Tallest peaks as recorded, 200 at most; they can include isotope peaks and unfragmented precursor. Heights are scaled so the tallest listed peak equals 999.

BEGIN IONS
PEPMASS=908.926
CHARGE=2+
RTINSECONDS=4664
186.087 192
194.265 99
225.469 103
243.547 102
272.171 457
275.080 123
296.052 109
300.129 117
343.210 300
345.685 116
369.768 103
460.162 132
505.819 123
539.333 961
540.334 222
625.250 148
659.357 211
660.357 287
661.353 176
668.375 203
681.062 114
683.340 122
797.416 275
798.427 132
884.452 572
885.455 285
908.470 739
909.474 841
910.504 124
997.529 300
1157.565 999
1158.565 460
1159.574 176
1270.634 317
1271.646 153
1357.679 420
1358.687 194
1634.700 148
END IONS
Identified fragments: 272.171 is y2, 343.210 is y3, 539.333 is y5, 668.375 is y6, 797.416 is y7, 884.452 is y8, 997.529 is y9, 1157.565 is y10, 1270.634 is y11, 1357.679 is y12, 186.087 is b2, 300.129 is b3, 460.162 is b4, 275.080 is internal NC[Carbamidomethyl], 540.334 is y5 iso1, 798.427 is y7 iso1, 885.455 is y8 iso1, 1158.565 is y10 iso1, 1159.574 is y10 iso2, 1271.646 is y11 iso1, 1358.687 is y12 iso1
Proposed sequence: GQNC[Carbamidomethyl]SIC[Carbamidomethyl]LSEEPVAPR
Certainty: 90%
Also possible: nothing close
Calculated monoisotopic mass: 1815.8244 Da; Explained intensity: 66%; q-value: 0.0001; Protein: E3 ubiquitin-protein ligase MAG2 (MAG2, Q06436); Position in protein: 192-207; Species: Saccharomyces cerevisiae; Residues the ladder does not order: G1-Q2, P12-V13, P15-R16

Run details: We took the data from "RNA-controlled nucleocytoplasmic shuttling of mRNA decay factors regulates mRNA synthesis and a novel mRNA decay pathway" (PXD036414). Species of origin: Saccharomyces cerevisiae. FLAG-tagged Xrn1 interactome affinity purified from yeast, separated by SDS-PAGE, in-gel trypsin digestion, LC-MS/MS on Q Exactive. Sample details: treatment: anti-FLAG pull-down (bait Xrn1-FLAG); extract: SDS-PAGE in-gel tryptic digest. The peptides result from digestion with trypsin. The peptide ions were fragmented by HCD; the mass spectrometer was Q Exactive.